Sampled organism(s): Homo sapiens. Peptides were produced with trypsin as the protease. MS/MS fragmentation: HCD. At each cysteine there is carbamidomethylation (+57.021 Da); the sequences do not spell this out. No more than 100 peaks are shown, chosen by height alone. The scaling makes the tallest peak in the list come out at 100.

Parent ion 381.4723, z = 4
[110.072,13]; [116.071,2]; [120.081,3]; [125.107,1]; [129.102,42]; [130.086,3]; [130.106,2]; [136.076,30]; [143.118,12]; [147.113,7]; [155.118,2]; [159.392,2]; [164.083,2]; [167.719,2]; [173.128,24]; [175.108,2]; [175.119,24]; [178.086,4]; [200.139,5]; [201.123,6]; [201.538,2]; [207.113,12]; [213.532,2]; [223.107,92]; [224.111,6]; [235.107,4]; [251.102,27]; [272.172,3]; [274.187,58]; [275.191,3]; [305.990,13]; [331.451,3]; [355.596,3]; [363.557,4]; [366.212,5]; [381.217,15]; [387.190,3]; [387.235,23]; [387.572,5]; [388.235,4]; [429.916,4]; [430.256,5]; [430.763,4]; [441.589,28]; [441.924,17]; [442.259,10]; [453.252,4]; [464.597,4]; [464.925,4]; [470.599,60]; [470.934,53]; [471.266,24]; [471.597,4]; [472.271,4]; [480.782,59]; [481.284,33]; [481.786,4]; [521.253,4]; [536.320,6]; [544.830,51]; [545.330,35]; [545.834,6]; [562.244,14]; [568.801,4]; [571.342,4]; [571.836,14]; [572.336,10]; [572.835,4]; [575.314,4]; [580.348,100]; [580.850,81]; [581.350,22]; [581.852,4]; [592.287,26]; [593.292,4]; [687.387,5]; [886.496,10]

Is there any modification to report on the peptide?
No reportable modification.

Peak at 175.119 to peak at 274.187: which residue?
For a gap of 99.068, the match is valine (V), with residue mass 99.068.

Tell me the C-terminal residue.
R = arginine.

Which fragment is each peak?
y_10 2+ (580.348) | internal SY-CO (223.107) | y_10 2+ M+1 (580.850) | y_12 3+ (470.599) | y_8 2+ (480.782) | y_2 (274.187) | y_12 3+ M+1 (470.934) | y_9 2+ (544.830) | y_9 2+ M+1 (545.330) | y_8 2+ M+1 (481.284) | Imm-Y (136.076) | y_11 3+ (441.589) | internal SY (251.102) | y_12 3+ M+2 (471.266) | y_1 (175.119) | a_2 (173.128) | y_10 3+ (387.235) | y_10 2+ M+2 (581.350) | y_11 3+ M+1 (441.924) | y_10-NH3 2+ (571.836) | internal YA-CO (207.113) | y_11 3+ M+2 (442.259) | y_10-NH3 2+ M+1 (572.336) | internal SY-CO M+1 (224.111) | y_9-NH3 2+ (536.320) | y_9 2+ M+2 (545.834) | b_2 (201.123) | y_7 2+ (430.256) | internal AK (200.139) | y_10 3+ M+1 (387.572) | y_6 2+ (366.212) | y_8 2+ M+2 (481.786) | y_12 3+ M+3 (471.597) | internal YA (235.107) | y_10-NH3 2+ M+2 (572.835) | y_10-H2O 2+ (571.342) | y_10 2+ M+3 (581.852) | y_9 3+ (363.557) | y_2 M+1 (275.191)

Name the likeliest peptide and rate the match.
ISYAKTKTRAEVR
How sure: secure, 99%
Lower-ranked matches: none in contention